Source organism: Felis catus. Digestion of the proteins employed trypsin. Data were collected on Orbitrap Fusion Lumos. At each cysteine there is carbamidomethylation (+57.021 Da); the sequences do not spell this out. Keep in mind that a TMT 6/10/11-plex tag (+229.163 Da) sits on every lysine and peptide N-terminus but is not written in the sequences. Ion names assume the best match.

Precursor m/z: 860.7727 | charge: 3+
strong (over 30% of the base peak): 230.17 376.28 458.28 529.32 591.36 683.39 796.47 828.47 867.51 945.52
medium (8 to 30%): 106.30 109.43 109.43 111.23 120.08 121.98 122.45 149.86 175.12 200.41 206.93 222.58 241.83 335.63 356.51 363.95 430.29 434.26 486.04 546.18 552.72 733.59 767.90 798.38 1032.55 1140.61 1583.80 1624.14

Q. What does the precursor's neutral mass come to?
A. 2579.296 Da, i.e. (m/z − 1.00728) × 3.

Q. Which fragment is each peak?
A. 376.28: y1 | 591.36: y3 | 945.52: y6 | 1032.55: y7 | 458.28: b2 | 529.32: b3 | 683.39: b5 | 796.47: b6 | 867.51: b7 | 1140.61: b10 | 430.29: a2 | 120.08: imm(F) | 230.17: cleaved tag

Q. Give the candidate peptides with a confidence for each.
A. EVAPGLASEGM[Oxidation]FNSPEQSQK
Chance of being right: 0.99

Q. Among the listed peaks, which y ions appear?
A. y1, y3, y6 and y7.

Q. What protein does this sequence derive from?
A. Glutathione hydrolase (GGT1, A0ABI7Z0N0), residues 107 to 126.

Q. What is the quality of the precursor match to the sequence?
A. The error is +0.8 ppm, given a calculated m/z of 860.7720.